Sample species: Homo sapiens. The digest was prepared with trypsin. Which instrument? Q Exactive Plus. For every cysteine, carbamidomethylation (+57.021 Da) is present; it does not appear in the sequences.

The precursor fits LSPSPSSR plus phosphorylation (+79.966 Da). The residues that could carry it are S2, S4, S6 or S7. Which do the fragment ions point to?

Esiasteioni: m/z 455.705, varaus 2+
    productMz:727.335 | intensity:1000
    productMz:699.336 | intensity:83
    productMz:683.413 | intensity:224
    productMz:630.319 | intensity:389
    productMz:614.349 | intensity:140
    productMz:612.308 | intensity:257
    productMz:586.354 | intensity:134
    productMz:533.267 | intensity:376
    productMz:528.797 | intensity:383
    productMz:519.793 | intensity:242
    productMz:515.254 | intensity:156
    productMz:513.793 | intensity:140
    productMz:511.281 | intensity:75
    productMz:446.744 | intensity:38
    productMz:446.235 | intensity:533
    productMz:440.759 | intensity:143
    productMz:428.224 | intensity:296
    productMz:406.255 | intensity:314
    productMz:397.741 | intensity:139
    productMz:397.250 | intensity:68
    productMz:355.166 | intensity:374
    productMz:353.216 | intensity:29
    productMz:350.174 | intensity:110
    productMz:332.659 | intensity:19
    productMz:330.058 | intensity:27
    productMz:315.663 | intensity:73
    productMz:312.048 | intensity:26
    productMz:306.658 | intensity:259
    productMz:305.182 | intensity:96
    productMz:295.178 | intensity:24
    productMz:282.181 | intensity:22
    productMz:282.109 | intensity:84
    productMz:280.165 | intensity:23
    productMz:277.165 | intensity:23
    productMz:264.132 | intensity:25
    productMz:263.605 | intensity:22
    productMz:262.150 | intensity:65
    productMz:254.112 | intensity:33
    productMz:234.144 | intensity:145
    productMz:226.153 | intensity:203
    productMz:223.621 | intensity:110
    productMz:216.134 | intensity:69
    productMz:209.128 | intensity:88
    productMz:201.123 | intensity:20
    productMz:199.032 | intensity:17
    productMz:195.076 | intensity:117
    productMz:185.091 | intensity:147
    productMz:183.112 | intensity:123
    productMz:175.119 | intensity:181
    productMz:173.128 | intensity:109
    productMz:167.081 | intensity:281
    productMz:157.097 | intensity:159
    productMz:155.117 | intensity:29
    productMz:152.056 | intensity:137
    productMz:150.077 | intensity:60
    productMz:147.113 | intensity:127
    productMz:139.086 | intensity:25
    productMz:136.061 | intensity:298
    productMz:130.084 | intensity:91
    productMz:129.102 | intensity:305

The evidence from y6++ at 315.663, y5 at 533.267 and y6 at 630.319 fits S2 and not S4. S2 accounts for y4 at 446.235, y5 at 533.267 and y6 at 630.319, which S6 cannot do. Putting the modification on S2 matches y4 at 446.235, y5 at 533.267 and y6 at 630.319; putting it on S7 does not. The modification is on S2: LS(+79.97)PSPSSR.

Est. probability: 99%
Explained peaks:
  175.119 y1
  262.150 y2
  446.235 y4
  223.621 y4++
  533.267 y5
  630.319 y6
  315.663 y6++
  428.224 y4-H2O
  515.254 y5-H2O
  612.308 y6-H2O
  306.658 y6-H2O++
  699.336 y7-H3PO4
  350.174 y7-H3PO4++
  183.112 b2-H3PO4
  280.165 b3-H3PO4